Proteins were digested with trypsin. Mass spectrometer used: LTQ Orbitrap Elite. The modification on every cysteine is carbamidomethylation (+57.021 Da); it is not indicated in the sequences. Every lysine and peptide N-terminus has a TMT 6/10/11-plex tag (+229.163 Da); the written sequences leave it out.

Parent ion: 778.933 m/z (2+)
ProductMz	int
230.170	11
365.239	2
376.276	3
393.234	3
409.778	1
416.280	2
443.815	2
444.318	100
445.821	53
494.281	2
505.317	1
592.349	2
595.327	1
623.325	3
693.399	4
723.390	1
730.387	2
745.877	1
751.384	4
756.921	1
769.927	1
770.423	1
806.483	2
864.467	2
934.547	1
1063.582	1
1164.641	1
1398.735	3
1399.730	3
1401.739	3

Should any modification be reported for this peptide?
Nope.

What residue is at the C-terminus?
K = lysine.

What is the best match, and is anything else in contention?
{"YTEQITSEK": "99%"}

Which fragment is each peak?
- intact tag, 230.170
- b4+, 751.384
- y4+, 693.399
- b1+, 393.234
- y1+, 376.276
- b3+, 623.325
- b2+, 494.281
- b5+, 864.467
- y3+, 592.349
- a1+, 365.239
- y5+, 806.483
- y8+, 1164.641
- a3+, 595.327
- y6+, 934.547
- y2+, 505.317
- p-NH3++, 770.423
- y7+, 1063.582
- a4+, 723.390
- p-H2O++, 769.927